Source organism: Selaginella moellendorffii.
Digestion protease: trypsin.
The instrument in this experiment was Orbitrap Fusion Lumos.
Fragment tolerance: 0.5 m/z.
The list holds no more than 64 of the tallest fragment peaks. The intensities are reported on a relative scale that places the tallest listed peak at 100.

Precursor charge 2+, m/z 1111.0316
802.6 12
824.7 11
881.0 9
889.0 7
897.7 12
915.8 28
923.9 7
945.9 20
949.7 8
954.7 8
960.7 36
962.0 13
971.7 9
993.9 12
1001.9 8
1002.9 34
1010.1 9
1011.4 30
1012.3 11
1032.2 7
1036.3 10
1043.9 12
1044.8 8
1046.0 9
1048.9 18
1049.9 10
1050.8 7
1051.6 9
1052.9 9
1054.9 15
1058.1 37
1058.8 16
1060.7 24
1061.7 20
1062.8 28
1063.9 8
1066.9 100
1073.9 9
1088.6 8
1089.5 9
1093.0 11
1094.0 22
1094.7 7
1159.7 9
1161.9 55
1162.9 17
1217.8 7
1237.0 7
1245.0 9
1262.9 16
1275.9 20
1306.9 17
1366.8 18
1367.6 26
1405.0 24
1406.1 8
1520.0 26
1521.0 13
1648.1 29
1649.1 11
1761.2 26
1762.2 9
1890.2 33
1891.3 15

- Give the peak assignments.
  1060.7 y9 | 1159.7 y10 +V | 1306.9 y11 +F | 1054.9 y18(2+) | 802.6 b7 | 915.8 b8 +I | 1062.8 b9 +F | 1161.9 b10 +V | 1275.9 b11 +N | 1405.0 b12 +E | 1520.0 b13 +D | 1648.1 b14 +Q | 824.7 b14(2+) | 1761.2 b15 +L | 1890.2 b16 +E | 945.9 b16(2+) | 1002.9 b17(2+) +N | 1066.9 b18(2+) +Q | 897.7 b8-H2O | 1061.7 y9 M+1 | 1063.9 b9 M+1 | 1162.9 b10 M+1 | 1406.1 b12 M+1 | 1521.0 b13 M+1 | 1649.1 b14 M+1 | 1762.2 b15 M+1 | 1891.3 b16 M+1

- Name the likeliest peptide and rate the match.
  IPYGFHSIFVNEDQLENQA (0.99)

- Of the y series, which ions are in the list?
  y9, y10, y11 and y18.

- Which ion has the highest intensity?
  Ion: b18(2+). m/z: 1066.9. Corresponds to the first 18 residues (IPYGFHSIFVNEDQLENQ), charge 2+.

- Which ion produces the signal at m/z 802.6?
  You are looking at b7 at m/z 802.6, which corresponds to the first 7 residues (IPYGFHS), charge 1+.

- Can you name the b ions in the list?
  b7, b8, b9, b10, b11, b12, b13, b14, b15, b16, b17 and b18.